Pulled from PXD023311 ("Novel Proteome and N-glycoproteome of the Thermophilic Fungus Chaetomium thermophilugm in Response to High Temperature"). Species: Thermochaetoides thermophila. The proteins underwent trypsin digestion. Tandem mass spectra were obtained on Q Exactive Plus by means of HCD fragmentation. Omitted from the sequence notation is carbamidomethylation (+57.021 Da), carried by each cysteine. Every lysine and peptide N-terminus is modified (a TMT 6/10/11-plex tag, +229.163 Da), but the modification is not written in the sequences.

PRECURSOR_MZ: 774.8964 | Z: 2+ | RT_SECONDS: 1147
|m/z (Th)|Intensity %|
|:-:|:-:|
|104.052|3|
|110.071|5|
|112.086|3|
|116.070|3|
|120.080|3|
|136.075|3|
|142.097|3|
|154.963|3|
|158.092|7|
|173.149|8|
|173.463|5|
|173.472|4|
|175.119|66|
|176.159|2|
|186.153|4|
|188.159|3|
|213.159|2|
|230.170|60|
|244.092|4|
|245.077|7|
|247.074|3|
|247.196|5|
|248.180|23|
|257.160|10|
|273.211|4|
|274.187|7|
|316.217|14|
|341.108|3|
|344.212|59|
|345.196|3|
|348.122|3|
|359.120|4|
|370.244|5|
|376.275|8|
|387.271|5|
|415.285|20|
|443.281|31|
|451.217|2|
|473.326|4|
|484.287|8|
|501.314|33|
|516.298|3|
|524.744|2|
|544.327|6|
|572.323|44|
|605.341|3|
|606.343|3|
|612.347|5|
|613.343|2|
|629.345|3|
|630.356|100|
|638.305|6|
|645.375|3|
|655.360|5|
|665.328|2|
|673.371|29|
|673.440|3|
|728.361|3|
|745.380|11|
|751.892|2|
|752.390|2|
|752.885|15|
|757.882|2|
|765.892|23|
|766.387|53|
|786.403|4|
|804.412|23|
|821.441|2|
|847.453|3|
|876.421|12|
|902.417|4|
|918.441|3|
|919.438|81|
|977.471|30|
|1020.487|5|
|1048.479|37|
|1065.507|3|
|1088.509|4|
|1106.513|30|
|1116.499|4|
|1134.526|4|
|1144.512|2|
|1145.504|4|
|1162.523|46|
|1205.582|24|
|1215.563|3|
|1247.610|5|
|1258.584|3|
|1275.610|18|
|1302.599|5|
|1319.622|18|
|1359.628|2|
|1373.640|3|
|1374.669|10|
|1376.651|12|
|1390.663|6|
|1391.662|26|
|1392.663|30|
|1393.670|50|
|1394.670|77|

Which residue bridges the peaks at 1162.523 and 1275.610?
The residue matching the gap of 113.087 is leucine or isoleucine (L/I), residue mass 113.084.

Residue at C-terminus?
R (arginine).

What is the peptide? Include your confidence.
- NVETMDENLVR - 99%

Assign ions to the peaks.
M immonium (104.05), R-NH3 immonium (112.09), y1-NH3 (158.09), y1 (175.12), int(LV) (213.16), tag ion (230.17), int(EN) (244.09), int(DE) (245.08), int(MD) (247.07), y2-NH3 (257.16), y2 (274.19), a1 (316.22), int(DEN-H2O) (341.11), b1 (344.21), int(TMD) (348.12), int(DEN) (359.12), y3-NH3 (370.24), y3 (387.27), a2 (415.29), b2 (443.28), y4-NH3 (484.29), y4 (501.31), a3 (544.33), b3 (572.32), y5-H2O (612.35), y5 (630.36), a4 (645.38), b4-H2O (655.36), b4 (673.37), y6-NH3 (728.36), y6 (745.38), p-H2O²⁺ (765.89), p-NH3²⁺ (766.39), b5-H2O (786.40), b5 (804.41), y7 (876.42), b6-NH3 (902.42), b6 (919.44), y8 (977.47), a7 (1020.49), b7 (1048.48), y9-H2O (1088.51), y9 (1106.51), a8 (1134.53), b8-H2O (1144.51), b8-NH3 (1145.50), b8 (1162.52), y10 (1205.58), a9 (1247.61), b9-NH3 (1258.58), b9 (1275.61), b10 (1374.67)

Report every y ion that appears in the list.
y1, y2, y3, y4, y5, y6, y7, y8, y9 and y10.

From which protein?
6-phosphogluconate dehydrogenase NADP-binding domain-containing protein (CTHT_0032980, G0S5H5, Chaetomium thermophilum), residues 268 to 278.